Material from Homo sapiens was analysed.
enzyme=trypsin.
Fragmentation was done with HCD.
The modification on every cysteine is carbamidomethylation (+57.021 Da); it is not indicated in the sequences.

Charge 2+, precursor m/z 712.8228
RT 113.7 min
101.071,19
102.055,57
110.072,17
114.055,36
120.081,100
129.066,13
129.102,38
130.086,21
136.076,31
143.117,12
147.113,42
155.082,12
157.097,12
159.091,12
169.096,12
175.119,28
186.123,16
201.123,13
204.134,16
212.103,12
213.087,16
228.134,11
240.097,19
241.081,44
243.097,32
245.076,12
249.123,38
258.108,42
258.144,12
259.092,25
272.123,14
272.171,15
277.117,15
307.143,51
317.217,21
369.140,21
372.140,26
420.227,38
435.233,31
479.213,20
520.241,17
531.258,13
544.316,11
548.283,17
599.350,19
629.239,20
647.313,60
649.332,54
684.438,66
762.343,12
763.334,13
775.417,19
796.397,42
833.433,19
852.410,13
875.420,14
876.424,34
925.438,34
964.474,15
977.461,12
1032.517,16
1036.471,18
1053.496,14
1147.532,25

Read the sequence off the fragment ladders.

The neutral mass calculated from the precursor m/z 712.8228 and charge 2+ is 1423.631 Da.

y ions in order from the C-terminus, measured from water plus a proton (19.018):
y1 147.113: +128.095 = K
y2 307.143: +160.030 = C(+57.02)
y3 420.227: +113.084 = L/I
y4 548.283: +128.056 = Q
y5 649.332: +101.049 = T
y6 796.397: +147.065 = F
y7 925.438: +129.041 = E
y8 1053.496: +128.058 = Q
Step from the last y ion to MH+: 371.14 = a stretch of undetermined residues

Beginning at a proton (1.007), read the b ions from the N-terminus:
b1 114.055: +113.048 = A with the terminal +42.01
b2 243.097: +129.042 = E
b3 372.140: +129.043 = E
b5 629.239: +257.099 = a gap consistent with A + W, or C(+57.02) + P, or E + Q

[Acetyl]-AEEQEFTQLCK, calculated mass 1423.629 Da, is the peptide that was matched. The ladders do not distinguish L from I.

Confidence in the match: 99%
Peak labels: 101.071 [immonium Q] | 102.055 [immonium E] | 114.055 [b1] | 120.081 [immonium F] | 129.102 [y1-18] | 130.086 [y1-17] | 147.113 [y1] | 243.097 [b2] | 307.143 [y2] | 372.140 [b3] | 420.227 [y3] | 531.258 [y4-17] | 548.283 [y4] | 629.239 [b5] | 649.332 [y5] | 796.397 [y6] | 925.438 [y7] | 1036.471 [y8-17] | 1053.496 [y8]
Apparently also in the isolation window: FEDGVLDPDYPR/2 at m/z 711.83, with 175.119 [y1] | 272.171 [y2] | 277.117 [b2] | 435.233 [y3] | 647.313 [y5] | 762.343 [y6] | 875.420 [y7]